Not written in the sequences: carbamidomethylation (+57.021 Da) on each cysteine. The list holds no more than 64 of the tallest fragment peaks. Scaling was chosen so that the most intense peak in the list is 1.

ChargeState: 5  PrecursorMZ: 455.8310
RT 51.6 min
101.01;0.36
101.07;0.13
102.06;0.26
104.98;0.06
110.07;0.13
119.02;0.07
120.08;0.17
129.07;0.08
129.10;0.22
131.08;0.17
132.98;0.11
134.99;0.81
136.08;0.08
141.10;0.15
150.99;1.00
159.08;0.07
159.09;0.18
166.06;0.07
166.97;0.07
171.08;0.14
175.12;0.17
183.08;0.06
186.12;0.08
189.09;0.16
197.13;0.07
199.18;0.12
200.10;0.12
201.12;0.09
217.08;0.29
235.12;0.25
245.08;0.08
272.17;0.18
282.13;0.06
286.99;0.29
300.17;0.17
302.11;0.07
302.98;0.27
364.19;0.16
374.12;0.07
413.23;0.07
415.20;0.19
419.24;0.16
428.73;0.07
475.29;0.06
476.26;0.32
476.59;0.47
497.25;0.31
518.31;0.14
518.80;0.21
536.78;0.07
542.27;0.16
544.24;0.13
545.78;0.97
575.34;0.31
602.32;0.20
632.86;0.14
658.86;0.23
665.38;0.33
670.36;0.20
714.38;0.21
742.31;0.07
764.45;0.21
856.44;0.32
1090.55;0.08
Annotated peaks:
* 175.12 = y_1
* 413.23 = y_3
* 542.27 = y_4
* 670.36 = y_5
* 856.44 = y_6
* 428.73 = y_6++
* 497.25 = y_7++
* 1090.55 = y_8
* 545.78 = y_8++
* 364.19 = y_8+++
* 602.32 = y_9++
* 658.86 = y_10++
* 300.17 = b_2
* 415.20 = b_3
* 544.24 = b_4
* 536.78 = y_8-H2O++
* 714.38 = y_11-NH3++
* 742.31 = b_6-H2O
* 272.17 = a_2
* 374.12 = int. DEE
* 101.07 = imm(Q)
* 102.06 = imm(E)
* 110.07 = imm(H)
* 159.09 = imm(W)
Suggested sequence: LWDEESAQLLPHWKETHR
Certainty: 0.99
Other candidates: -
Mods: none
Chemical formula: C103H151N29O30
Calculated monoisotopic mass: 2274.1182 Da
Backbone bonds with an ion: 12 of 17
Protein match: Protein phosphatase Slingshot homolog 3 (SSH3, Q8TE77)
Observed mass: 2274.119 Da
Order not fixed by the main ion series: L1-W2, E5-Q8, T16-H17

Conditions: The sample analysed here came from Homo sapiens. Experimental condition: run type: fraction series; material: ureter tissue; clinical group: healthy; extract: whole tissue protein extract, OFFGel isoelectric focusing prefractionation, tryptic digest; method: Q Exactive, 120 min reversed-phase gradient, DDA; fraction: OFFGel fraction 3. The protein sample was treated with trypsin for digestion. Spectra were acquired by HCD fragmentation.